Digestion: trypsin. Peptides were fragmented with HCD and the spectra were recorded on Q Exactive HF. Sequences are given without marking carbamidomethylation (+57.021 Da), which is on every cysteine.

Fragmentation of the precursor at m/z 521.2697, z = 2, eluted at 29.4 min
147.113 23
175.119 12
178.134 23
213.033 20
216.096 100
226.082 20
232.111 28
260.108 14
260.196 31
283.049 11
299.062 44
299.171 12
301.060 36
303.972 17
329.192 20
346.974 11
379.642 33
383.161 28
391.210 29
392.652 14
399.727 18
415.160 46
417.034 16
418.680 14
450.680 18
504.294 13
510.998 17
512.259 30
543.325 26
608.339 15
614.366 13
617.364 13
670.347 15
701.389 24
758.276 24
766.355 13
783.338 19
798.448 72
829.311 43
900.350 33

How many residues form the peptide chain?
Residues: 10.

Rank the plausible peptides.
QDPSATLPGR
Chance of being right: 0.99

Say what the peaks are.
{"y_1": 175.119, "a_2": 216.096, "b_2-H2O": 226.082, "y_6-NH3++": 299.171, "y_3": 329.192, "y_8-NH3++": 391.210, "y_8++": 399.727, "prec-H2O++": 512.259, "y_5": 543.325, "y_6": 614.366, "y_7": 701.389, "y_8": 798.448}

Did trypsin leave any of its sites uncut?
No, none.

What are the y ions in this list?
y1, y3, y5, y6, y7 and y8.

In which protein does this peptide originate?
Spectrin beta chain (sptbn2, A0AB32TRJ9), residues 2218 to 2227.